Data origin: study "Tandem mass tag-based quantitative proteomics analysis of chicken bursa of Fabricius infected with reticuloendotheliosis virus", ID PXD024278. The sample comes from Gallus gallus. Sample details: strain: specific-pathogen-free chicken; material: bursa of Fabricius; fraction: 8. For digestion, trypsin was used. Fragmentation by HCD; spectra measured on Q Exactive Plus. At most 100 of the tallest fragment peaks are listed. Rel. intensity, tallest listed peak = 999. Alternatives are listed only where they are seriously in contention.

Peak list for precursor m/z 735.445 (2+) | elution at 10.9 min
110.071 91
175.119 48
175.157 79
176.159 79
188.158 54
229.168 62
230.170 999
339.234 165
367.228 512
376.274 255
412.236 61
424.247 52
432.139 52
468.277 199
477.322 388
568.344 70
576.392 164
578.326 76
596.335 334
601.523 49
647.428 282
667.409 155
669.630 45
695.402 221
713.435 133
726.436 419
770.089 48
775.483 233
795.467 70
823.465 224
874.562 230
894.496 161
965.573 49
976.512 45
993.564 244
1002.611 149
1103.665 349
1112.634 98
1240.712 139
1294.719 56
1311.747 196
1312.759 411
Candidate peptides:
* [+229.1629]-HTQVQAVTK[+229.1629]: 0.99
Elemental formula: C59[13C]8H114N16[15N]2O18
Calculated mass: 1468.8768 Da
Backbone bonds with an ion: 8 of 8
Neutral mass: 1468.875 Da
Order not shown by the fragments: none
Labelled peaks: y1 (376.274), y2 (477.322), y3 (576.392), y4 (647.428), y5 (775.483), y6 (874.562), y7 (1002.611), y8 (1103.665), b1 (367.228), b2 (468.277), b3 (596.335), b4 (695.402), b5 (823.465), b5++ (412.236), b6 (894.496), b7 (993.564), b3-H2O (578.326), a1 (339.234), a3 (568.344), a4 (667.409), a5 (795.467), a7 (965.573), precursor-H2O++ (726.436), Imm-H (110.071), whole tag (230.170)